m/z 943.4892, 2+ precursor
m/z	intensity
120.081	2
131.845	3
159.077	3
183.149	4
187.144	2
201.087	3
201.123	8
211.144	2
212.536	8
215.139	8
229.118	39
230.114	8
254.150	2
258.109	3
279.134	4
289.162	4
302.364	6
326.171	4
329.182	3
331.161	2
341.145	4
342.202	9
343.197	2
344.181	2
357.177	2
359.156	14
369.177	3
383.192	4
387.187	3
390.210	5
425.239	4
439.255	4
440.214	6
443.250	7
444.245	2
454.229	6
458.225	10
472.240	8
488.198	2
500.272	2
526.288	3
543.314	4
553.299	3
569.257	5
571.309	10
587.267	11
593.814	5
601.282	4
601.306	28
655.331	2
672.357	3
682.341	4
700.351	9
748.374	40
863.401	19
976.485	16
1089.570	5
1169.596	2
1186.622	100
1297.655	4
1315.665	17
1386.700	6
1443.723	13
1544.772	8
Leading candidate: VEITGAQ[Deamidated]PILDFPNTGGR [almost certain, 99%]
PTMs: deamidation on Q7
Formula: C83H132N22O28
Calculated monoisotopic mass: 1884.9581 Da
Error: +3.0 ppm
Matched intensity: 81%
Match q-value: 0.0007
Protein match: Lpg1974 family pore-forming outer membrane protein (O6C86_10850, A0AAP3HGA8)
Residues whose order the peaks leave open: V1-E2, P13-N14, G16-R18
Identified fragments: Imm-F 120.08; TG internal 159.08; PI-CO internal 183.15; IT-CO internal 187.14; AQ[Deamidated] internal 201.09; a2 201.12; PI internal 211.14; IT internal 215.14; b2 229.12; TGA internal 230.11; GAQ[Deamidated] internal 258.11; y3 289.16; EIT-H2O internal 326.17; b3 342.20; ITGA internal 343.20; EIT internal 344.18; TGAQ[Deamidated] internal 359.16; y4 390.21; b4-H2O 425.24; PILD internal 439.26; b4 443.25; b5 500.27; a6 543.31; b6-H2O 553.30; b6 571.31; y11^2+ 593.81; y6 601.31; a7 672.36; b7-H2O 682.34; b7 700.35; y7 748.37; y8 863.40; y9 976.49; y10 1089.57; y11-NH3 1169.60; y11 1186.62; y12-H2O 1297.66; y12 1315.67; y13 1386.70; y14 1443.72; y15 1544.77

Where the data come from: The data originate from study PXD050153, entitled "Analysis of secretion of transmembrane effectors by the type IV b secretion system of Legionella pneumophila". Sample from Legionella pneumophila. Proteins were proteolysed with trypsin. The instrument in this experiment was Q Exactive; ions were fragmented by HCD.